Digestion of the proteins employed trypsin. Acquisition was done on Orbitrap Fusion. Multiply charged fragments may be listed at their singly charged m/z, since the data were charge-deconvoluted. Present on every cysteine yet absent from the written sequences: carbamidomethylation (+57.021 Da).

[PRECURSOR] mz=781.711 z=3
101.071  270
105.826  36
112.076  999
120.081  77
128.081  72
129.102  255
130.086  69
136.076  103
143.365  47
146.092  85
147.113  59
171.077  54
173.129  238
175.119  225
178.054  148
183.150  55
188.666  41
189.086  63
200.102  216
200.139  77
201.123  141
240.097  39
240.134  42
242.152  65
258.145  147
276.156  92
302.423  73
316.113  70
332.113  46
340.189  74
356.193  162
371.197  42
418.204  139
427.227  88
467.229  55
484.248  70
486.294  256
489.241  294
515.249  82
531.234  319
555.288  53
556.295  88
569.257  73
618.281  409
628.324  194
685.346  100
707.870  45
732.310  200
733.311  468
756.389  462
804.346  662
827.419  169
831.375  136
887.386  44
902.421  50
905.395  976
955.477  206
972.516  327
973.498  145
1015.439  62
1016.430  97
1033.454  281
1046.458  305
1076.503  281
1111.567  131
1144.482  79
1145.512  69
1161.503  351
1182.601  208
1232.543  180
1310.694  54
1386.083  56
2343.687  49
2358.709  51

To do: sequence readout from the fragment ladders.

Precursor at m/z 781.711 and 3+, hence neutral mass 2342.111 Da.

y ions, from the C-terminus, starting at water plus a proton (19.018):
y1 175.119: +156.101 = R
y3 418.204: +243.085 = a gap, perhaps D + Q, or E + N, or G + W
y4 489.241: +71.037 = A
y5 618.281: +129.040 = E
y6 733.311: +115.030 = D
y7 804.346: +71.035 = A
y8 905.395: +101.049 = T
y9 1033.454: +128.059 = Q
y10 1161.503: +128.049 = Q
y11 1232.543: +71.040 = A
Spacing between the final y ion and MH+: 1110.58 = a gap that this step does not resolve

b ions, from the N-terminus, starting at a proton (1.007):
b2 200.139: +199.132 = a gap, perhaps A + K
b? 515.249: +315.110 = a gap, perhaps E + W
b? 628.324: +113.075 = L/I
b? 685.346: +57.022 = G
b? 756.389: +71.043 = A
b? 827.419: +71.030 = A
b? 955.477: +128.058 = Q
b? 1111.567: +156.090 = a gap, perhaps R, or G + V
b? 1182.601: +71.034 = A

These singly charged ions give only part of the sequence: <199.132><315.110>LGAAQ<156.090>AQQTADEA<243.085>R. L stands for leucine or isoleucine, which have the same mass.

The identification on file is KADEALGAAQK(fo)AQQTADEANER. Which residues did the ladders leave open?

199.132 = KA (calculated 199.132)
315.110 = DEA (calculated 315.107)
156.090 = K(fo) (calculated 156.090)
243.085 = NE (calculated 243.086)
Peptide mass: 2342.110 Da (calculated).

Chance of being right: 0.90
Fragment assignments: 905.395 (y8); 804.346 (y7); 733.311 (y6); 756.389 (b8); 618.281 (y5); 1161.503 (y10); 489.241 (y4); 1033.454 (y9); 1076.503 (b21-NH3²⁺); 101.071 (imm Q); 175.119 (y1); 200.102 (internal AQ); 1182.601 (b12); 955.477 (b10); 628.324 (b6); 1232.543 (y11); 827.419 (b9); 356.193 (internal AQK(fo)); 418.204 (y3); 1111.567 (b11); 685.346 (b7); 1016.430 (y9-NH3); 427.227 (internal AAQK(fo)); 556.295 (b11²⁺); 515.249 (b5); 1144.482 (y10-NH3); 200.139 (b2); 316.113 (internal ADE); 484.248 (internal QK(fo)AQ); 242.152 (internal ALG); 1015.439 (y9-H2O); 1310.694 (b13); 887.386 (y8-H2O)